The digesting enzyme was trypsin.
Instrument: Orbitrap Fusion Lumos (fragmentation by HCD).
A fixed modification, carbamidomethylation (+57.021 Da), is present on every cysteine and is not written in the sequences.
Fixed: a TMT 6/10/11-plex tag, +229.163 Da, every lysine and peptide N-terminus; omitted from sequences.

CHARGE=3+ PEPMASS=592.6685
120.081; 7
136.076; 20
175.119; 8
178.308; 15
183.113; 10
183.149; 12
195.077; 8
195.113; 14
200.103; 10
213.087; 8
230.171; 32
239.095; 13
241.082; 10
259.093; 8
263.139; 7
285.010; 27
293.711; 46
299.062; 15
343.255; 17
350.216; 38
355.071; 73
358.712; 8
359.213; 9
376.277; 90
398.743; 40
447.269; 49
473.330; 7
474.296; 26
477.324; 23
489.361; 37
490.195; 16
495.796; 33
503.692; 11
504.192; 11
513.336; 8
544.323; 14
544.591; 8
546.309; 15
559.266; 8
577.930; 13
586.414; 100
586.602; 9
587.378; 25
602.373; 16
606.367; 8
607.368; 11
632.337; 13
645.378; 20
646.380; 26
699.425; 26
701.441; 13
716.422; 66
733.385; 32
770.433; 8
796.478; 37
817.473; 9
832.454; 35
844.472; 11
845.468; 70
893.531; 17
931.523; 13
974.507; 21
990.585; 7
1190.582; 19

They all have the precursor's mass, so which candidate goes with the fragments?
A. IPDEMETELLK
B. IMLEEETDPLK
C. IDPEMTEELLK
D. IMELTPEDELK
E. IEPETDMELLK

B

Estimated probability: 99%
Peaks accounted for:
230.17 → whole tag
293.71 → y3^2
343.26 → b1
376.28 → y1
474.30 → b2
489.36 → y2
586.41 → y3
587.38 → b3
701.44 → y4
716.42 → b4
817.47 → a5
845.47 → b5
931.52 → y6
974.51 → b6
1190.58 → b8